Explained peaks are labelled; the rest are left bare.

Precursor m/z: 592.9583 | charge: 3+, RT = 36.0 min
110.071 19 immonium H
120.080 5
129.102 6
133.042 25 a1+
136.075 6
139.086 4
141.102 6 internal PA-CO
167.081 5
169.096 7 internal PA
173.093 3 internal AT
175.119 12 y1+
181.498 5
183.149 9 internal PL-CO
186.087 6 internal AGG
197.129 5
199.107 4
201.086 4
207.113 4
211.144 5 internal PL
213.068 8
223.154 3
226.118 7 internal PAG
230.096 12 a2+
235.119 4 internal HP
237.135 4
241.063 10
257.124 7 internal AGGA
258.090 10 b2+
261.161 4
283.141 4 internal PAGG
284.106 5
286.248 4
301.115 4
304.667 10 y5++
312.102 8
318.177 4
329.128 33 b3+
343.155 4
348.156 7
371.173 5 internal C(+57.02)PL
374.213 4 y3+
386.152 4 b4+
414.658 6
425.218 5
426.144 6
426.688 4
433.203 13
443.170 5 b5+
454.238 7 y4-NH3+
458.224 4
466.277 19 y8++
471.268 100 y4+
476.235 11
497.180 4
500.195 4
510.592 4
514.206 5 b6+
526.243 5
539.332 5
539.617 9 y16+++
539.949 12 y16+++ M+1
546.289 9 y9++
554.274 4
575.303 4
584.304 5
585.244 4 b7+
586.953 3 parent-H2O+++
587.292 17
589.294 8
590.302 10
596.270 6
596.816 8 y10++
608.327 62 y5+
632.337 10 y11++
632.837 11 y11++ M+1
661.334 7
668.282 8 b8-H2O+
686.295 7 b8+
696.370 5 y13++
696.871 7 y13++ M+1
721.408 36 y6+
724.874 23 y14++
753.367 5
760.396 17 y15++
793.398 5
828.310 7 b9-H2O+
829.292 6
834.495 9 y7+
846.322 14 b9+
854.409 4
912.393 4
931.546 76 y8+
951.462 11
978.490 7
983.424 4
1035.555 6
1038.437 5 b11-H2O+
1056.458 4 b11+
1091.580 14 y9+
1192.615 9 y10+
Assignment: C(+57.02)PAGGAATC(+57.02)PLLHPAQR, probability 99%
PTMs: carbamidomethylation on C1 and carbamidomethylation on C9; Formula: C74H121N25O22S2; Theoretical neutral mass: 1775.8559 Da; Precursor error: -1.6 ppm; Matched intensity: 70%; Cleavages seen: 15 of 16; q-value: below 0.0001; Protein match: C3H1-type domain-containing protein (TGME49_306400, S8G6X4); Position in protein: 1204-1220; Observed mass: 1775.853 Da; Stretches of unproven order: A15-Q16

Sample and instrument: Material from Toxoplasma gondii ME49 was analysed. The protease here was trypsin. Spectra from Orbitrap Eclipse.